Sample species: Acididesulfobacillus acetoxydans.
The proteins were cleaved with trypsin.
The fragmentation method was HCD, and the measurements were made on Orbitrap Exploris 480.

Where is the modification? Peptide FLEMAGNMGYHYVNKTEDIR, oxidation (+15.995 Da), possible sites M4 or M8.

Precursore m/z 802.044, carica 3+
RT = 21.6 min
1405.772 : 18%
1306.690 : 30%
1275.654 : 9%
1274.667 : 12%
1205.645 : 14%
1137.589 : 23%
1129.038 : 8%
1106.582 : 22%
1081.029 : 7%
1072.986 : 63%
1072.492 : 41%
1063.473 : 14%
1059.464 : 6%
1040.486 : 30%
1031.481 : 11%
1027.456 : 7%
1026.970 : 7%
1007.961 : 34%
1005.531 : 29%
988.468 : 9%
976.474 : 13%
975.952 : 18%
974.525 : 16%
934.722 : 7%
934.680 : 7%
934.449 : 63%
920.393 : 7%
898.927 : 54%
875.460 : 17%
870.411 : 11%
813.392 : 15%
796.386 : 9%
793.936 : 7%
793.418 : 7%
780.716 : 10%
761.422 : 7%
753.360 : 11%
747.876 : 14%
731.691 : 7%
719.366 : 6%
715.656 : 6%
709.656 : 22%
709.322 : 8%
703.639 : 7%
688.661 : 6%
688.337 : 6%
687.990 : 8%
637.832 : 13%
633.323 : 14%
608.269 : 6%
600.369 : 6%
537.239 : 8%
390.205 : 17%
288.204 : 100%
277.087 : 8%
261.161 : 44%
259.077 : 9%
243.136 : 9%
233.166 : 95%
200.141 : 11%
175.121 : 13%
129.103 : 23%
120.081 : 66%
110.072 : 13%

Putting the modification on M4 matches y13++ at 813.392, y15++ at 898.927 and y16++ at 934.449; putting it on M8 does not. The modification sits at M4, so the peptide is FLEM[+15.9949]AGNMGYHYVNKTEDIR.

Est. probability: 0.99
Peak assignments: imm(H) = 110.072, imm(F) = 120.081, y1 = 175.121, a2 = 233.166, int(LE) = 243.136, int(EM[+15.9949]-H2O) = 259.077, b2 = 261.161, int(EM[+15.9949]) = 277.087, y2 = 288.204, b3 = 390.205, b4 = 537.239, b5 = 608.269, y5 = 633.323, y10++ = 637.832, y11++ = 719.366, y12++ = 747.876, y6 = 761.422, prec-CH4SO+++ = 780.716, y13++ = 813.392, y14++ = 870.411, y7 = 875.460, y15++ = 898.927, y16++ = 934.449, y8 = 974.525, y17++ = 1007.961, y18-CH4SO++ = 1040.486, y18-H2O++ = 1063.473, y18++ = 1072.492, y18++ isotope = 1072.986, y19++ = 1129.038, y9 = 1137.589, y10 = 1274.667
Likely co-fragmented peptide: AKVTVTPEVELGAYK (2+), giving b2 = 200.141, y9 = 1005.531, y10 = 1106.582, y11 = 1205.645, y12 = 1306.690, y13 = 1405.772